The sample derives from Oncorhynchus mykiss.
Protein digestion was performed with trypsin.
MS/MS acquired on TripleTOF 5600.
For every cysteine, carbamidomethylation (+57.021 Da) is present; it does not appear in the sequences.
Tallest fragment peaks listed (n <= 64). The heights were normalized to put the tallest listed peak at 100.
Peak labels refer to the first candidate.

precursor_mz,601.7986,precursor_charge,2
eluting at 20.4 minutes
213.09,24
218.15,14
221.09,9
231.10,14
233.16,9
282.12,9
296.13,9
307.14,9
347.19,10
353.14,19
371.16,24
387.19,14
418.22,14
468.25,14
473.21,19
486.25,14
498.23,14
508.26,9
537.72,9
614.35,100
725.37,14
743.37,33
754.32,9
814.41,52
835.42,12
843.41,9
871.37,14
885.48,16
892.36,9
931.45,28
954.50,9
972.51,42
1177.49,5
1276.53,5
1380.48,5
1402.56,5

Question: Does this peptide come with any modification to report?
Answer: None to report.

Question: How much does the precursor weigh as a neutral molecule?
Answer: 1201.583 Da. Working: subtract the proton mass 1.00728 from the m/z, then multiply by 2.

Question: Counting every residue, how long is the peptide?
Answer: Residue count: 12.

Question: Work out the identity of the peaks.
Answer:
218.15: y2
347.19: y3
418.22: y4
614.35: y6
885.48: y9
972.51: y10
231.10: b2
954.50: y10-H2O
213.09: b2-H2O
371.16: b4-H2O
468.25: internal-PVAEA

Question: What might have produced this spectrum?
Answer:
1. ETSAAEPVAEAK (0.99)

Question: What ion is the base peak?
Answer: The ion y6 accounts for m/z 614.35: the last 6 residues (PVAEAK), charge 1+.

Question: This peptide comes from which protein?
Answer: MARCKS-like 1a (LOC110498002, A0A8C7SHG4), residues 136 to 147; it is shared, with other genes numbering 1.

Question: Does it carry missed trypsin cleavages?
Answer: Missed cleavages: none.